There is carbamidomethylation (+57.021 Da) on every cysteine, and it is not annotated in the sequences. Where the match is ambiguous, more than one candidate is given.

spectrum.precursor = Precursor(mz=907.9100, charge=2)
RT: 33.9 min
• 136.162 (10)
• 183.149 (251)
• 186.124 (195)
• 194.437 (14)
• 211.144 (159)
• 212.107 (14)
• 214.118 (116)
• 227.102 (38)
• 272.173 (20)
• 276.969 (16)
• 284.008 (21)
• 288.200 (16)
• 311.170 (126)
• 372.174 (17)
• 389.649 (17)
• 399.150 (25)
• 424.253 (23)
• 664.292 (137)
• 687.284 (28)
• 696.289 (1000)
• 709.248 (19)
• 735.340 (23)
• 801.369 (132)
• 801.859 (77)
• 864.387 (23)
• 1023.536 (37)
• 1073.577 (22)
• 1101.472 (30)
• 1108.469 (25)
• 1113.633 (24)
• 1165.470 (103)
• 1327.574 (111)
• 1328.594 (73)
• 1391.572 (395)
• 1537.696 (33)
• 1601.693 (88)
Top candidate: NVPIPEGDEEGNM(ox)ELR 0.90
Modifications: oxidation on M13
Formula: C74H119N21O30S
Calculated monoisotopic mass: 1813.8152 Da
Bond coverage: 8 of 15
Protein: Protein kinase C alpha type (PRKCA, P17252)
Residues: 287-302
Species: Homo sapiens
Observed mass: 1813.805 Da
Stretches of unproven order: N1-V2, P5-E6, D8-E9, G11-E14, L15-R16
Marked peaks:
ion	m/z
y12++	696.29
y12	1391.57
internal PI-CO	183.15
a2	186.12
internal PI	211.14
y12-CH4SO++	664.29
y14++	801.37
b3	311.17
b2	214.12
y12-CH4SO	1327.57
y10	1165.47
y14	1601.69
internal PE	227.10
y10-CH4SO	1101.47
y12-H2O++	687.28
internal PEGD	399.15
y9	1108.47
y7	864.39
b4	424.25
y6	735.34
y2	288.20

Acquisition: The sample material stems from Homo sapiens. Fragmented using HCD.